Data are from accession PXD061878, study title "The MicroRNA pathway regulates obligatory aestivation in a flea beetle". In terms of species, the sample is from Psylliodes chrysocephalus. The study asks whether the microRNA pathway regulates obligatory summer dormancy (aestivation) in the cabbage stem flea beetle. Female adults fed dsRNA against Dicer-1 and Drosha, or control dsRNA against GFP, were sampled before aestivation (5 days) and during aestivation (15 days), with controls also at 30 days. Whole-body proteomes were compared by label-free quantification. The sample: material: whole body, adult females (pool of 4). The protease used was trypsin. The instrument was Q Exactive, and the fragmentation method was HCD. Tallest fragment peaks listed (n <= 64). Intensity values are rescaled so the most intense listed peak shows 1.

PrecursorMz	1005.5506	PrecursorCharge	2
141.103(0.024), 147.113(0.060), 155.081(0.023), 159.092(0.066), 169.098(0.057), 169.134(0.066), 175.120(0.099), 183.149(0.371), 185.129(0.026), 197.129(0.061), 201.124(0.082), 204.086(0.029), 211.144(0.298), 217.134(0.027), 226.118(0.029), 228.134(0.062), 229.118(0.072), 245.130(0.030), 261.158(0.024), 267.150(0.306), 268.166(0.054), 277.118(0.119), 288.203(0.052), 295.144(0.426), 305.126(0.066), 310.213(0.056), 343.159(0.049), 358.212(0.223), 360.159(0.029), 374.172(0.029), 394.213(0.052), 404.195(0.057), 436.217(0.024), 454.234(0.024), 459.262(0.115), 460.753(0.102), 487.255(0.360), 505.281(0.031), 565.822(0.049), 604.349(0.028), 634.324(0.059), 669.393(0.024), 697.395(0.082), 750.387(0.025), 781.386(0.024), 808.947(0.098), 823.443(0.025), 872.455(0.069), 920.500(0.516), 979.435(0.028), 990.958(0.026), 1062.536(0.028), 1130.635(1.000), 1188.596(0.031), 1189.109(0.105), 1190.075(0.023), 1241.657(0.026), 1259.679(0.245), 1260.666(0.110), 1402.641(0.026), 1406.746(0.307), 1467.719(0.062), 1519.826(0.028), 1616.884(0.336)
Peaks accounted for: y1 175.120, y2 288.203, y6 823.443, y7 920.500, y9 1130.635, y9^2+ 565.822, y10 1259.679, y11 1406.746, y12 1519.826, y13 1616.884, y13^2+ 808.947, b2 295.144, b3 394.213, b5 604.349, y10-18 1241.657, a2 267.150, VP-28 internal 169.134, PI-28 internal 183.149, VP internal 197.129, PI internal 211.144, PQ internal 226.118, IF internal 261.158, FE internal 277.118, VPI internal 310.213, PIF internal 358.212, FEP internal 374.172, PIFE internal 487.255, PIFEPL internal 697.395
Matches:
* FFVPIFEPLPPQYFLR (0.99)
PTMs: none
Error: +2.6 ppm
Backbone bonds with an ion: 10 of 15
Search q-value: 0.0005
Protein's organism: Psylliodes chrysocephalus
Neutral mass: 2009.087 Da